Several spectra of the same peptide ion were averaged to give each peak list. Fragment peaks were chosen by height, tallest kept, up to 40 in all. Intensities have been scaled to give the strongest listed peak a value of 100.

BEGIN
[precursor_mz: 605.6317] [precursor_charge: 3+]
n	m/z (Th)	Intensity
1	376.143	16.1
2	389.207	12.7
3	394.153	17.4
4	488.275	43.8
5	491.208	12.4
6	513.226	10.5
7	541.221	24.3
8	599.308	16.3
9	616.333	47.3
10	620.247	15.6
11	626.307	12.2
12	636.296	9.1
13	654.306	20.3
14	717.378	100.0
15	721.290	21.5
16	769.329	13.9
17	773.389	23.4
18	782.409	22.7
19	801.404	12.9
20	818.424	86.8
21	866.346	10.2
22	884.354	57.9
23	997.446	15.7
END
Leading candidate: YTEFIDDLTTQVQNK
Match confidence: very strong
Mods: none
Monoisotopic mass: 1813.8734 Da
Residues the ladder does not order: Y1-E3, Q13-K15
Peak identities: 376.143 = b3-H2O+, 389.207 = y3+, 394.153 = b3+, 488.275 = y4+, 491.208 = internal-FIDD, 513.226 = a4+, 541.221 = b4+, 599.308 = y5-NH3+, 616.333 = y5+, 626.307 = a5+, 636.296 = b5-H2O+, 654.306 = b5+, 717.378 = y6+, 769.329 = b6+, 801.404 = y7-NH3+, 818.424 = y7+, 866.346 = b7-H2O+, 884.354 = b7+

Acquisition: Species sampled: Zea mays. For these spectra the fragmentation method was CID.